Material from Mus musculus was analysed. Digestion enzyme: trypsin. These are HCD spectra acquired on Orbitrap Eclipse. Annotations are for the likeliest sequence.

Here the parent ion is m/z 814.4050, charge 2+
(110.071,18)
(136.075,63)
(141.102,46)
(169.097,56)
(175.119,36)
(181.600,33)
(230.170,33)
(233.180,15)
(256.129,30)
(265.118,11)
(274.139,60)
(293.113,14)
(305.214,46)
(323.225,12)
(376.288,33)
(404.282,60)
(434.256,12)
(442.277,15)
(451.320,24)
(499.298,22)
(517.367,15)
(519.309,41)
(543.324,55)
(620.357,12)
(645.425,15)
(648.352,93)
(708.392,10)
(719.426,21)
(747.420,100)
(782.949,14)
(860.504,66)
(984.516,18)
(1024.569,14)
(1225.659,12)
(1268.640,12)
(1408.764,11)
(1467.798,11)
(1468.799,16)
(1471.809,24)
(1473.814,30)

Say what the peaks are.
y3 274.139, b1 404.282, b2 519.309, b3 648.352, b4 747.420, b5 860.504, y3-H2O 256.129, a1 376.288, a3 620.357, a4 719.426, int(PA-CO) 141.102, int(PA) 169.097, int(YE-CO) 265.118, int(YE) 293.113, imm(Y) 136.075, tag ion 305.214

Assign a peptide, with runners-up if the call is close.
(+304.21)-VDEVLYEDSPAS
Assignment confidence: 0.99
Other candidates: n/a

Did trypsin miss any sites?
No missed cleavages.